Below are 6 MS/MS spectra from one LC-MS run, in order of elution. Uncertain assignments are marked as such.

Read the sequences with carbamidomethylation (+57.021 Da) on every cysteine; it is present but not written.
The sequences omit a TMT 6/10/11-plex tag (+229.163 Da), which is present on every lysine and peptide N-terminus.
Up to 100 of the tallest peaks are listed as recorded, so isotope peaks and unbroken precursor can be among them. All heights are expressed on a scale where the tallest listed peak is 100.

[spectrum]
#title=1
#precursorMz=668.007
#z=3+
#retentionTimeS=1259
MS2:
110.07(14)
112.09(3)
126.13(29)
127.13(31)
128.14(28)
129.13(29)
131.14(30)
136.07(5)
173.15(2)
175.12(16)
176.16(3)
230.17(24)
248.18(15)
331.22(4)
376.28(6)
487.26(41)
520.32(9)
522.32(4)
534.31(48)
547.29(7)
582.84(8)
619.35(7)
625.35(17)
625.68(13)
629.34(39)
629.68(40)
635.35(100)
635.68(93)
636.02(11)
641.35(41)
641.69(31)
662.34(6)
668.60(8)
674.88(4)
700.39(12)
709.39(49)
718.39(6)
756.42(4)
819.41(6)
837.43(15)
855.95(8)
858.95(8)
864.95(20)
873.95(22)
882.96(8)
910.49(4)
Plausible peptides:
1. TSEYKPPSS[+79.9663]PSQR - high, 95%
Calculated mass: 2000.9974 Da; Observed mass: 2000.999 Da; Order not fixed by the main ion series: S2-E3, Y4-K5, P7-S8, P10-Q12
Annotated peaks: 175.12 [y1], 487.26 [y4], 331.22 [b1], 547.29 [b3], 534.31 [b5^2], 582.84 [b6^2], 674.88 [b8^2], 837.43 [y8-H3PO4], 709.39 [b9-H3PO4^2], 635.35 [precursor-H3PO4^3], 662.34 [precursor-NH3^3], 112.09 [imm. R-NH3], 136.07 [imm. Y], 230.17 [cleaved tag], 126.13 [reporter ion], 127.13 [reporter ion], 128.14 [reporter ion], 129.13 [reporter ion], 131.14 [reporter ion], 635.68 [precursor-H3PO4^3 M+1], 636.02 [precursor-H3PO4^3 M+2]

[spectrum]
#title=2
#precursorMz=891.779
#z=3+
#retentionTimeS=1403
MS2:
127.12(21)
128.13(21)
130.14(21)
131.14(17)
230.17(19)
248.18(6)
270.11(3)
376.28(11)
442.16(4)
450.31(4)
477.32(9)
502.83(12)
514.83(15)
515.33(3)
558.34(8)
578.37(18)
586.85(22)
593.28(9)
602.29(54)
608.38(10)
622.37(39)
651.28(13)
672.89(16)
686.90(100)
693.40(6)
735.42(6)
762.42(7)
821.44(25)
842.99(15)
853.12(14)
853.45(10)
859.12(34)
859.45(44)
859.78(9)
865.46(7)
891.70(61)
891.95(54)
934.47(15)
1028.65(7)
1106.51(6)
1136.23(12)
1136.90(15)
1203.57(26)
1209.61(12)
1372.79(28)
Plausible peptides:
1. AKAGLESGAEPGDGDS[+79.9663]DTTK - very high, 99%
Calculated mass: 2672.3151 Da; Observed mass: 2672.315 Da; Order not fixed by the main ion series: A1-L5, G12-D13, G14-S16
Annotated peaks: 376.28 [y1], 477.32 [y2], 578.37 [y3], 693.40 [y4], 651.28 [y10^2], 450.31 [b5^2], 1028.65 [b6], 514.83 [b6^2], 558.34 [b7^2], 586.85 [b8^2], 622.37 [b9^2], 1372.79 [b10], 686.90 [b10^2], 735.42 [b11^2], 821.44 [b13^2], 762.42 [y5-H3PO4], 934.47 [y7-H3PO4], 1106.51 [y9-H3PO4], 1203.57 [y10-H3PO4], 602.29 [y10-H3PO4^2], 859.12 [precursor-H3PO4^3], 270.11 [PGD internal], 442.16 [PGDGD internal], 230.17 [cleaved tag], 127.12 [reporter ion], 128.13 [reporter ion], 130.14 [reporter ion], 131.14 [reporter ion], 515.33 [b6^2 M+1], 859.45 [precursor-H3PO4^3 M+1], 859.78 [precursor-H3PO4^3 M+2]

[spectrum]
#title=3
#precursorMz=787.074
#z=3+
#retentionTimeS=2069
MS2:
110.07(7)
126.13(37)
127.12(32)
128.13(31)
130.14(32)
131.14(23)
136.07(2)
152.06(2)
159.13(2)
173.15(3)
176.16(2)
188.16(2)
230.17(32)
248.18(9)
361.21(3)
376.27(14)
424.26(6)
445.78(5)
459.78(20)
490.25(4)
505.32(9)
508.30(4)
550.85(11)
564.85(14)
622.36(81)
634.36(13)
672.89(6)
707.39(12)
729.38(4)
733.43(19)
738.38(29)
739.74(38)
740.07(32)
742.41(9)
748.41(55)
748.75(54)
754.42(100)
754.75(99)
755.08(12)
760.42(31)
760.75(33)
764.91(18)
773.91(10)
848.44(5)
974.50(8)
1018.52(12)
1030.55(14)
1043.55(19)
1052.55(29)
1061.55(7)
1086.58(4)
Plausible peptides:
1. MEKAPIDTS[+79.9663]DVEEK - high, 95%
2. MEKAPIDT[+79.9663]SDVEEK - very low, 5%
The peaks do not settle the modification site.
Calculated mass: 2358.1998 Da; Observed mass: 2358.200 Da; Order not fixed by the main ion series: S9-D10
Annotated peaks under the best match: 376.27 [y1], 505.32 [y2], 634.36 [y3], 733.43 [y4], 361.21 [b1], 490.25 [b2], 424.26 [b3^2], 459.78 [b4^2], 508.30 [b5^2], 564.85 [b6^2], 622.36 [b7^2], 672.89 [b8^2], 1018.52 [y7-H3PO4], 707.39 [b9-H3PO4^2], 764.91 [b10-H3PO4^2], 754.42 [precursor-H3PO4^3], 230.17 [cleaved tag], 126.13 [reporter ion], 127.12 [reporter ion], 128.13 [reporter ion], 130.14 [reporter ion], 131.14 [reporter ion], 754.75 [precursor-H3PO4^3 M+1], 755.08 [precursor-H3PO4^3 M+2]

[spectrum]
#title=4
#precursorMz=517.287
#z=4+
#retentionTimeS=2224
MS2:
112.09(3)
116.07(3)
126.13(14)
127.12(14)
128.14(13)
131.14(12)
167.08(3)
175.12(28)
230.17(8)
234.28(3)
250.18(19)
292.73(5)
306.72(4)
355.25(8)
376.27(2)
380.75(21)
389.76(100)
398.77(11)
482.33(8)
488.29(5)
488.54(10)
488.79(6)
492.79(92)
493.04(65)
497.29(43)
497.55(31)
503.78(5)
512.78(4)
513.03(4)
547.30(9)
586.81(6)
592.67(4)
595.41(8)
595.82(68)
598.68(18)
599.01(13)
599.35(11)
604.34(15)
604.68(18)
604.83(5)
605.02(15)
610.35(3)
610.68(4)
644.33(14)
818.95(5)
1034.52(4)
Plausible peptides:
1. LRLPS[+79.9663]PSMDKIDR - very high, 98%
Calculated mass: 2065.1161 Da; Observed mass: 2065.119 Da; Order not fixed by the main ion series: L1-R2, M8-D9, K10-D12
Annotated peaks: 175.12 [y1], 380.75 [y4^2], 503.78 [y6^2], 547.30 [y7^2], 595.82 [y8^2], 250.18 [b2^2], 306.72 [b3^2], 355.25 [b4^2], 586.81 [y8-H2O^2], 482.33 [b2-NH3], 595.41 [b3-NH3], 389.76 [b5-H3PO4^2], 604.83 [b9-H3PO4^2], 492.79 [precursor-H3PO4^4], 512.78 [precursor-H2O^4], 513.03 [precursor-NH3^4], 112.09 [imm. R-NH3], 230.17 [cleaved tag], 126.13 [reporter ion], 127.12 [reporter ion], 128.14 [reporter ion], 131.14 [reporter ion], 493.04 [precursor-H3PO4^4 M+1]

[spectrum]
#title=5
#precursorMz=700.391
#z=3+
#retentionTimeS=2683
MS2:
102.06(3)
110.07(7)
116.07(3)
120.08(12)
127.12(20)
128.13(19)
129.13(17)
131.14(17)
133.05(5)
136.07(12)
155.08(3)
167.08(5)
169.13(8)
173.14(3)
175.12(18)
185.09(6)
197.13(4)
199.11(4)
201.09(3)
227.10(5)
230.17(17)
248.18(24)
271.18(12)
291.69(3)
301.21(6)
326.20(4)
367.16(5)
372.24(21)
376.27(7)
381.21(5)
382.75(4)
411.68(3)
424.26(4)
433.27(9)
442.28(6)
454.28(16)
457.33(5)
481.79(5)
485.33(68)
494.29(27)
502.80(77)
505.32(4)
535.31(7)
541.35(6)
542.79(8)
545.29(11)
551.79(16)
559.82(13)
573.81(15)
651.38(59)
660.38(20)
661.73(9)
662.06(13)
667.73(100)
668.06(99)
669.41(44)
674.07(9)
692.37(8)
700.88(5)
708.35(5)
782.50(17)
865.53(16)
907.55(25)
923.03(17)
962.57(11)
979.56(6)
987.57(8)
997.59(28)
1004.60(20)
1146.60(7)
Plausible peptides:
1. AALPSLTNPPSLS[+79.9663]PIRR - high, 85%
2. AALPSLTNPPS[+79.9663]LSPIRR - very low, 10%
The peaks do not settle the modification site.
Calculated mass: 2098.1503 Da; Observed mass: 2098.151 Da; Order not fixed by the main ion series: P4-S5, T7-N8, P9-L12, P14-R16
Annotated peaks under the best match: 175.12 [y1], 541.35 [y4], 271.18 [y4^2], 708.35 [y5], 551.79 [y9^2], 301.21 [b1], 372.24 [b2], 485.33 [b3], 669.41 [b5], 782.50 [b6], 997.59 [b8], 907.55 [y8-H3PO4], 454.28 [y8-H3PO4^2], 1004.60 [y9-H3PO4], 502.80 [y9-H3PO4^2], 559.82 [y10-H3PO4^2], 865.53 [b7-H2O], 457.33 [a3], 667.73 [precursor-H3PO4^3], 167.08 [PS-H2O internal], 185.09 [PS internal], 230.17 [cleaved tag], 127.12 [reporter ion], 128.13 [reporter ion], 129.13 [reporter ion], 131.14 [reporter ion], 668.06 [precursor-H3PO4^3 M+1]

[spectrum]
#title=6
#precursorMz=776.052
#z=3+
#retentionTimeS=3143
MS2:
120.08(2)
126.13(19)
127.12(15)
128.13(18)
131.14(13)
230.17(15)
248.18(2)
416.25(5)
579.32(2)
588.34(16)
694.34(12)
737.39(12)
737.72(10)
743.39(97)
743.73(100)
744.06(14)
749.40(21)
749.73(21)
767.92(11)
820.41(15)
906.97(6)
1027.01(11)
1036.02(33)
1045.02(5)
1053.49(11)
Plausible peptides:
1. WYDLMDNKDKGS[+79.9663]S - low, 60%
2. WYDLMDNKDKGSS[+79.9663] - very low, 30%
The peaks do not settle the modification site.
Observed mass: 2325.134 Da
Annotated peaks under the best match: 416.25 [b1], 579.32 [b2], 694.34 [b3], 1053.49 [b6], 820.41 [b9^2], 588.34 [y7-H3PO4^2], 767.92 [y10-H3PO4^2], 906.97 [y12-H3PO4^2], 743.39 [precursor-H3PO4^3], 230.17 [cleaved tag], 126.13 [reporter ion], 127.12 [reporter ion], 128.13 [reporter ion], 131.14 [reporter ion], 743.73 [precursor-H3PO4^3 M+1], 744.06 [precursor-H3PO4^3 M+2]

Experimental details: Species sampled: Homo sapiens. Conditions of this sample: strain: NCI-H1155; material: cells; health: lung cancer cell line; dose: 1 µM; time: 3 h; extract: IMAC phosphopeptide enrichment; tmt channels: DMSO vehicle, foretinib, cabozantinib (duplicates each). Protein digestion was performed with trypsin. Acquisition was done on Q Exactive.